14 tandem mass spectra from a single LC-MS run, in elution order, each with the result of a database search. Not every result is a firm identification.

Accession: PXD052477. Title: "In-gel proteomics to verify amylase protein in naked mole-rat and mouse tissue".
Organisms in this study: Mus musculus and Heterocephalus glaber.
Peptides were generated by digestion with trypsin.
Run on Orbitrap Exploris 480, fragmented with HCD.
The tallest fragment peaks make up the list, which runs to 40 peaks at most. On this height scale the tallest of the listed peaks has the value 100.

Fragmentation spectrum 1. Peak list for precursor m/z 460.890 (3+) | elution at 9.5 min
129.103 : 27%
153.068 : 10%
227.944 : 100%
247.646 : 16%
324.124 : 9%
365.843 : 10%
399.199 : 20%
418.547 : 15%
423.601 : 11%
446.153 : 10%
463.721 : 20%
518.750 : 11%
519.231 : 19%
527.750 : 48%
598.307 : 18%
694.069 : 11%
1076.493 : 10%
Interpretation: no reliable match

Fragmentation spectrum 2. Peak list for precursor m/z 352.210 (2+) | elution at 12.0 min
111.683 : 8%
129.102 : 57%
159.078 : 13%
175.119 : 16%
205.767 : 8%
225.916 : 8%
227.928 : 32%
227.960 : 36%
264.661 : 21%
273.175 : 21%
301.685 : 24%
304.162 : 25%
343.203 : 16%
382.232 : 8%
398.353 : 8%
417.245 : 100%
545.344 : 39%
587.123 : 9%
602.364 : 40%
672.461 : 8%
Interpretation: unknown

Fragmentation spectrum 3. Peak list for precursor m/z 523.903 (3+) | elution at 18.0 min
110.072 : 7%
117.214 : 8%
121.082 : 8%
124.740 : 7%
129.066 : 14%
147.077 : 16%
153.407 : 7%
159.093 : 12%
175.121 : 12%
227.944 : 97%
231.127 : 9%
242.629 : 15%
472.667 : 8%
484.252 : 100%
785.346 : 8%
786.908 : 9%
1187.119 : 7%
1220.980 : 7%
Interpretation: SSTEKHDWDPPDR, probability 0.75
Labelled peaks: 110.072 is imm(H) | 147.077 is a2 | 159.093 is imm(W) | 175.121 is y1 | 242.629 is y4++ | 484.252 is y4 | 785.346 is b7

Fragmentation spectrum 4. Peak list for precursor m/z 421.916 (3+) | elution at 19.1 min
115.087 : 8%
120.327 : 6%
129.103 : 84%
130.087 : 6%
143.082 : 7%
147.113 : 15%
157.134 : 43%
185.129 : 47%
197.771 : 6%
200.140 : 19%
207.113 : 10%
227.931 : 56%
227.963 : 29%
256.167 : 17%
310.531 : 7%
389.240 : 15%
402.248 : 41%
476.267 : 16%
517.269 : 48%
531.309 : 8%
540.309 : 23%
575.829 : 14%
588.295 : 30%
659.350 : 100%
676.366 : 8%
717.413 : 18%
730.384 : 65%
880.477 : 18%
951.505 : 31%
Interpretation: LAKAYEAKLEK, probability 0.99
Calculated monoisotopic mass: 1262.7234 Da | Bonds covered: 8 of 10
Labelled peaks: 129.103 is y1-H2O | 130.087 is y1-NH3 | 147.113 is y1 | 157.134 is a2 | 185.129 is b2 | 200.140 is AK internal | 389.240 is y3 | 476.267 is y8++ | 531.309 is y9-H2O++ | 540.309 is y9++ | 575.829 is y10++ | 659.350 is b6-NH3 | 676.366 is b6 | 717.413 is y6 | 730.384 is b7-NH3 | 880.477 is y7 | 951.505 is y8

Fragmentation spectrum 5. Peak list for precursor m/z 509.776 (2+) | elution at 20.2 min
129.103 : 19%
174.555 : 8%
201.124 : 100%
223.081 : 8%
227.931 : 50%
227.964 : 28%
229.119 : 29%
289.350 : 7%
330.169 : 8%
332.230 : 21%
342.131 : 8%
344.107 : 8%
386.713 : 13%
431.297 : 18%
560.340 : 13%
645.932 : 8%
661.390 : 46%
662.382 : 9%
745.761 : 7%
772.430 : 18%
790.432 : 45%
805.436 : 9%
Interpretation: DLETEVKGK, probability 0.95
Calculated monoisotopic mass: 1017.5342 Da | Bonds covered: 5 of 8
Labelled peaks: 129.103 is y1-H2O | 201.124 is a2 | 229.119 is b2 | 330.169 is a3 | 332.230 is y3 | 386.713 is y7-H2O++ | 431.297 is y4 | 560.340 is y5 | 661.390 is y6 | 790.432 is y7

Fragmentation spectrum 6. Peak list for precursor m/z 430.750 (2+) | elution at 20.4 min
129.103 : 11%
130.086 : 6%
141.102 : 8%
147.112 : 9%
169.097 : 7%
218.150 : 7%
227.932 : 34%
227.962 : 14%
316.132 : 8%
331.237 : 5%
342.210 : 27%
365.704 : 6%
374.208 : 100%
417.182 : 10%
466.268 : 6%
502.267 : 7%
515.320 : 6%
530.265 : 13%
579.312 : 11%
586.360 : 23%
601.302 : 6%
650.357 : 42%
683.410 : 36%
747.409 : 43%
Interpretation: IPAM(ox)TIAK, probability 0.95
Calculated monoisotopic mass: 859.4837 Da | Bonds covered: 6 of 7
Labelled peaks: 129.103 is y1-H2O | 130.086 is y1-NH3 | 141.102 is PA-CO internal | 147.112 is y1 | 169.097 is PA internal | 218.150 is y2 | 316.132 is PAM(ox) internal | 331.237 is y3 | 342.210 is y7-CH4SO++ | 374.208 is y7++ | 417.182 is PAM(ox)T internal | 466.268 is b5-CH4SO | 502.267 is a5 | 515.320 is y5-CH4SO | 530.265 is b5 | 579.312 is y5 | 586.360 is y6-CH4SO | 601.302 is PAM(ox)TIA internal | 650.357 is y6 | 683.410 is y7-CH4SO | 747.409 is y7

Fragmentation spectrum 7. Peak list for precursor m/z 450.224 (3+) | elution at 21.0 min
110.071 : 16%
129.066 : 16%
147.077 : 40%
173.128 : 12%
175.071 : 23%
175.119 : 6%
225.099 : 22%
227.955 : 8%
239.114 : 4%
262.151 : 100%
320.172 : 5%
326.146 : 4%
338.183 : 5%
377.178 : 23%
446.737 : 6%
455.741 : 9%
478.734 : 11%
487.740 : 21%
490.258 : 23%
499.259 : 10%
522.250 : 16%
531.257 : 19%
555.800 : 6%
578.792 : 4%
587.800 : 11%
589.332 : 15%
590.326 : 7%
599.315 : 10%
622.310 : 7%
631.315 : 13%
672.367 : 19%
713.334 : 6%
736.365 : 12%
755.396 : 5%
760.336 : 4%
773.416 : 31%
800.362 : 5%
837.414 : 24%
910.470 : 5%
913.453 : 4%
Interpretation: SSLSHTM(ox)VIDSR, probability 0.99
Calculated monoisotopic mass: 1347.6453 Da | Bonds covered: 11 of 11
Labelled peaks: 110.071 is imm(H) | 147.077 is a2 | 175.071 is b2 | 175.119 is y1 | 225.099 is SH internal | 239.114 is HT internal | 262.151 is y2 | 320.172 is LSH-H2O internal | 326.146 is SHT internal | 338.183 is LSH internal | 377.178 is y3 | 455.741 is y8-CH4SO++ | 478.734 is y8-H2O++ | 487.740 is y8++ | 490.258 is y4 | 499.259 is y9-CH4SO++ | 522.250 is y9-H2O++ | 531.257 is y9++ | 555.800 is y10-CH4SO++ | 578.792 is y10-H2O++ | 587.800 is y10++ | 589.332 is y5 | 599.315 is y11-CH4SO++ | 622.310 is y11-H2O++ | 631.315 is y11++ | 672.367 is y6-CH4SO | 736.365 is y6 | 760.336 is b7 | 773.416 is y7-CH4SO | 837.414 is y7 | 910.470 is y8-CH4SO

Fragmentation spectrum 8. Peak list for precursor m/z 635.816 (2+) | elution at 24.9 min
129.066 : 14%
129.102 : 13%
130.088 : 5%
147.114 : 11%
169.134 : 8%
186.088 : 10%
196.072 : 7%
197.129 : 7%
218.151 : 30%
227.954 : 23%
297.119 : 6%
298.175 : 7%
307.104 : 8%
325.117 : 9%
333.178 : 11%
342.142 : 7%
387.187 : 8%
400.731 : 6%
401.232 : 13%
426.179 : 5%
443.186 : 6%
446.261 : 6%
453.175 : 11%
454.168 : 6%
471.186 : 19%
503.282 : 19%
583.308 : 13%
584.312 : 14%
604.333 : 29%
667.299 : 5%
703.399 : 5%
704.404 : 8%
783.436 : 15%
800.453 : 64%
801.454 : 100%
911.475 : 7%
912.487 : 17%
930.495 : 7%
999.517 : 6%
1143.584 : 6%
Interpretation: unidentified

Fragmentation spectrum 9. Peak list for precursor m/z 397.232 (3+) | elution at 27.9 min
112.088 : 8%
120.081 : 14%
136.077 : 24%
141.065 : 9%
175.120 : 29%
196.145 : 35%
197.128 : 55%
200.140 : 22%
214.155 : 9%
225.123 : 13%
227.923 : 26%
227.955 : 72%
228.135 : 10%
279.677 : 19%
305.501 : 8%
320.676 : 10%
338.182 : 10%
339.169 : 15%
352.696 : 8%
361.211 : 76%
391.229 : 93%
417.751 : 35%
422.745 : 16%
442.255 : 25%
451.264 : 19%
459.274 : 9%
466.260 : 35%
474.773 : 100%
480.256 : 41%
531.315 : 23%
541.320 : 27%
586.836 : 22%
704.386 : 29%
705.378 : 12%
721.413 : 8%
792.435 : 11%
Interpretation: QLNIYVQRR, probability 0.99
Calculated monoisotopic mass: 1188.6727 Da | Bonds covered: 7 of 8 | From protein: Alpha-1-antiproteinase S (LOC101717359, G5B496)
Labelled peaks: 112.088 is imm(R-NH3) | 136.077 is imm(Y) | 175.120 is y1 | 200.140 is LN-CO internal | 214.155 is a2 | 225.123 is b2-NH3 | 228.135 is LN internal | 279.677 is y4++ | 338.182 is b3-H2O | 339.169 is b3-NH3 | 352.696 is y5-NH3++ | 361.211 is y5++ | 391.229 is p-H2O+++ | 417.751 is y6++ | 442.255 is y3-NH3 | 451.264 is b4-H2O | 459.274 is y3 | 466.260 is y7-NH3++ | 474.773 is y7++ | 531.315 is y8++ | 541.320 is y4-NH3 | 704.386 is y5-NH3 | 721.413 is y5

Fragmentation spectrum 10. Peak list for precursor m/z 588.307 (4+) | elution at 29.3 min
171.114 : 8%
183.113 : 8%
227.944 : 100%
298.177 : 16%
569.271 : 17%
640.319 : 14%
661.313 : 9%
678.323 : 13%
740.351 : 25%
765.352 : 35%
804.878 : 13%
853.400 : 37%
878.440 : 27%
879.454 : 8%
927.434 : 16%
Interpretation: no reliable match

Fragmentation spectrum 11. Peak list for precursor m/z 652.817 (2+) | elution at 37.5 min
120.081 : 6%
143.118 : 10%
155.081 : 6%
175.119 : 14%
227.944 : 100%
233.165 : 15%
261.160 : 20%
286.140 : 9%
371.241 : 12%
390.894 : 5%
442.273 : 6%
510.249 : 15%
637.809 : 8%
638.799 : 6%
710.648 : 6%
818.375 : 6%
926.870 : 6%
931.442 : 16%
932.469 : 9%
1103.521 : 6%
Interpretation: not identified

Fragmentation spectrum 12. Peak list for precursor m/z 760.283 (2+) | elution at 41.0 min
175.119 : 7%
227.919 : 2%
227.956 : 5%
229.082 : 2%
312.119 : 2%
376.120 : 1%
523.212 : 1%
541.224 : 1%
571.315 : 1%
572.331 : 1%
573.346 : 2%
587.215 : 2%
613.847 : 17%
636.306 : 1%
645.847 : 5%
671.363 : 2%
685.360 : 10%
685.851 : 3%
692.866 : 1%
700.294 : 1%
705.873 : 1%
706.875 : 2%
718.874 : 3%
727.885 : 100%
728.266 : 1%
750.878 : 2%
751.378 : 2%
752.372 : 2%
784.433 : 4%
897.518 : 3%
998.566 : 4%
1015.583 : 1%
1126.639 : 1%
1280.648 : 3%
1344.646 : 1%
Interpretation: no peptide assigned

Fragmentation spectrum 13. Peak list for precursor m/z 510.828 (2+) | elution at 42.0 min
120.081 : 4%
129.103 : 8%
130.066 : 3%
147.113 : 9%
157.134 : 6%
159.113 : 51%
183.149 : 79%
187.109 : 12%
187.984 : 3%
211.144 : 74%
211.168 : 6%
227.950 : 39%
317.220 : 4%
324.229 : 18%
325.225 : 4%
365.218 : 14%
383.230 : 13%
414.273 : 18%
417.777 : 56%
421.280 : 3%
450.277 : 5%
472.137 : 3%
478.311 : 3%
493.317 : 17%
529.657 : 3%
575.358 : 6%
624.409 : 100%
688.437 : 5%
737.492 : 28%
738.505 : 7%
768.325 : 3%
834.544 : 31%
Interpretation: SVPIIPPGIK, probability 0.95
Calculated monoisotopic mass: 1019.6379 Da | Bonds covered: 6 of 9
Labelled peaks: 129.103 is y1-H2O | 147.113 is y1 | 159.113 is a2 | 183.149 is PI-CO internal | 187.109 is b2 | 211.144 is PI internal | 317.220 is y3 | 324.229 is PII internal | 365.218 is IPPG internal | 414.273 is y4 | 417.777 is y8++ | 421.280 is PIIP internal | 575.358 is PIIPPG internal | 624.409 is y6 | 737.492 is y7 | 834.544 is y8

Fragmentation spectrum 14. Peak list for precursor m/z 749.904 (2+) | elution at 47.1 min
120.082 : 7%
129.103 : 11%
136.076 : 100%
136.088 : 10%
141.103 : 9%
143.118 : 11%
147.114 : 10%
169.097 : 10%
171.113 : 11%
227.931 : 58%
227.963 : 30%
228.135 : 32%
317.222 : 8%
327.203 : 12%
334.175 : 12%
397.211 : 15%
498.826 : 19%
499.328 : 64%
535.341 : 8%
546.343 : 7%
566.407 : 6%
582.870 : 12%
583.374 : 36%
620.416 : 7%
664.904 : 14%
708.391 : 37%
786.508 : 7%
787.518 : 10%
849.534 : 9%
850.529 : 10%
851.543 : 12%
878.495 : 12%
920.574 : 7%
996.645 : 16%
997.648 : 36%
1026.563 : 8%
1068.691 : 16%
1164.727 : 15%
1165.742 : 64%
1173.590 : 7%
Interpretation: INVFM(ox)AVPTIYSK, probability 0.70
Labelled peaks: 120.082 is imm(F) | 129.103 is y1-H2O | 136.076 is imm(Y) | 147.114 is y1 | 228.135 is b2 | 327.203 is b3 | 397.211 is y3 | 708.391 is y6 | 878.495 is y8